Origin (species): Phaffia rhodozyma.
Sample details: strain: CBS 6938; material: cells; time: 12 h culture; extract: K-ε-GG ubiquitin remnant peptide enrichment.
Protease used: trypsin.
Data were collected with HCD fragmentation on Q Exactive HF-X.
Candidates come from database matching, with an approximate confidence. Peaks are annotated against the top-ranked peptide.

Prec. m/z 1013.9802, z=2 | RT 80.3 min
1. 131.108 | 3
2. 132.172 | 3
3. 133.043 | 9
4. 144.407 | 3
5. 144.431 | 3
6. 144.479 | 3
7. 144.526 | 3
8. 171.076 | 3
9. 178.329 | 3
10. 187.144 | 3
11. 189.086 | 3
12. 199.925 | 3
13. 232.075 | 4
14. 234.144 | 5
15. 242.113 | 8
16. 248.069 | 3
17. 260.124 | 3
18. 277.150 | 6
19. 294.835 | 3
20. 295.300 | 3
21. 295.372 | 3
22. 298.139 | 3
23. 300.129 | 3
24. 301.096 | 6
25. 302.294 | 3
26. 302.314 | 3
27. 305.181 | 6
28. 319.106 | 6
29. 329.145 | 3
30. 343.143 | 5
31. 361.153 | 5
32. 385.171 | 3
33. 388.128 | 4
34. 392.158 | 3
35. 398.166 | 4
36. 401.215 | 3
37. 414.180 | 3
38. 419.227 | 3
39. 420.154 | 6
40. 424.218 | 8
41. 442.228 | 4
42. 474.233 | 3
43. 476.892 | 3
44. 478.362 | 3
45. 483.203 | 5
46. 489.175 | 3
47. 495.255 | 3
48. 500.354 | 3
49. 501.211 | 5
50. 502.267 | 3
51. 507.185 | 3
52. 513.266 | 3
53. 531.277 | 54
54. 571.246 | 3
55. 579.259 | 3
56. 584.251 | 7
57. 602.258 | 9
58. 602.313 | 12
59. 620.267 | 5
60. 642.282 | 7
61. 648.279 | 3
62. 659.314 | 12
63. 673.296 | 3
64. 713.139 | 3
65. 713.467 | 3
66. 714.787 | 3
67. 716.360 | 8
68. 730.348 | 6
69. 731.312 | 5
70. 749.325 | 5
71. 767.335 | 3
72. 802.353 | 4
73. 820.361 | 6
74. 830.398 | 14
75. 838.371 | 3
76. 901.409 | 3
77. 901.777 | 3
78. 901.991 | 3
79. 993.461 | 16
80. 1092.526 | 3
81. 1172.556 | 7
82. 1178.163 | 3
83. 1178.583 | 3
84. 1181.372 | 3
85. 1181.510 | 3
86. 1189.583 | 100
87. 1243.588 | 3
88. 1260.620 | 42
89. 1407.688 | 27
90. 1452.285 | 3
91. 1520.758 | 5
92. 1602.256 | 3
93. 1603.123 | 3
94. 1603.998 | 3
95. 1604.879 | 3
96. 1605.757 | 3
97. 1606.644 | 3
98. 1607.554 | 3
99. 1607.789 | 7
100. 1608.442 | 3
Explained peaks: 133.043 = Imm-C(cam), 171.076 = b2-H2O, 189.086 = b2, 232.075 = internal AC[+57.0215], 234.144 = y2, 242.113 = b3-H2O, 248.069 = internal C[+57.0215]S, 260.124 = b3, 298.139 = internal APE, 300.129 = internal NNA, 301.096 = internal SAC[+57.0215]-H2O, 305.181 = y3, 319.106 = internal SAC[+57.0215], 343.143 = internal C[+57.0215]SL-H2O, 361.153 = internal C[+57.0215]SL, 385.171 = internal PEAS, 392.158 = a4, 419.227 = internal SLFA, 420.154 = b4, 474.233 = internal PVYN, 489.175 = b5-H2O, 507.185 = b5, 513.266 = y5-H2O, 531.277 = y5, 602.258 = b6-H2O, 602.313 = y6, 620.267 = b6, 659.314 = internal PVYNNA, 716.360 = y7, 749.325 = b7-H2O, 767.335 = b7, 820.361 = b8-H2O, 830.398 = y8, 838.371 = b8, 993.461 = y9, 1092.526 = y10, 1172.556 = y11-NH3, 1189.583 = y11, 1243.588 = y12-NH3, 1260.620 = y12, 1407.688 = y13, 1520.758 = y14, 1607.789 = y15
Interpretation: TSAC[+57.0215]SLFAPVYNNAPEASK, 99%
Theoretical neutral mass: 2025.9466 Da | Error: -0.4 ppm | Explained intensity: 70% | Bonds covered: 15 of 18 | Source protein: Protein phosphatase 2A regulatory subunit A and related proteins (A0A0F7SH63) | Position in protein: 139-157 | Precursor neutral mass: 2025.946 Da | Residues whose order the peaks leave open: T1-S2, P15-E16, S18-K19